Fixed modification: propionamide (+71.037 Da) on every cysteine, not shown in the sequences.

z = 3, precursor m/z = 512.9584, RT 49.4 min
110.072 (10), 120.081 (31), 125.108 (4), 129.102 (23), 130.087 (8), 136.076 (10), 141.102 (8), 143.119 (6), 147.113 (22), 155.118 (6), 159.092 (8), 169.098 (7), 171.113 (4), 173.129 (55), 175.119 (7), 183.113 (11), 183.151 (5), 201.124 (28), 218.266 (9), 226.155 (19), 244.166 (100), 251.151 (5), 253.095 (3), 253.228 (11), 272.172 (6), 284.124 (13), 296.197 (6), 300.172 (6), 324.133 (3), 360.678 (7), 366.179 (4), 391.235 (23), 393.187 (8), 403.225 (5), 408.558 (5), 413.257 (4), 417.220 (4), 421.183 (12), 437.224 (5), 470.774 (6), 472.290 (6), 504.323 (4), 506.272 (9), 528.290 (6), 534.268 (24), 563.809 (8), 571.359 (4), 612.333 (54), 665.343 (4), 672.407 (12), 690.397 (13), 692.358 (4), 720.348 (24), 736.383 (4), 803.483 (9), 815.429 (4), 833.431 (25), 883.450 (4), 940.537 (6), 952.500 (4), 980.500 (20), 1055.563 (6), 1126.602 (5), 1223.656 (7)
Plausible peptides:
#1 LSLPADHLWIFPK | almost certain
Molecular formula: C76H113N17O17; Calculated monoisotopic mass: 1535.8500 Da; Error: +2.2 ppm; Share of listed intensity explained: 75%; Cleavages seen: 11 of 12; Neutral mass: 1535.853 Da; Stretches of unproven order: L1-S2
Fragment annotation: {"244.166": "y2", "173.129": "a2", "612.333": "y10++", "120.081": "Imm-F", "201.124": "b2", "720.348": "int PADHLW", "534.268": "int PADHL", "391.235": "y3", "129.102": "y1-H2O", "147.113": "y1", "226.155": "y2-H2O", "690.397": "y5", "284.124": "int PAD", "421.183": "int PADH", "183.113": "b2-H2O", "110.072": "Imm-H", "803.483": "y6", "141.102": "int PA-CO", "563.809": "y9++", "159.092": "Imm-W", "130.087": "y1-NH3", "1223.656": "y10", "169.098": "int PA", "1055.563": "y8", "300.172": "int LW", "940.537": "y7", "296.197": "b3-H2O", "528.290": "y8++", "470.774": "y7++", "1126.602": "y9", "408.558": "y10+++", "251.151": "int HL", "504.323": "y4", "413.257": "int LWI", "366.179": "int DHL", "324.133": "int ADH", "253.095": "int DH"}

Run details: The protease used was trypsin. Instrument = Q Exactive.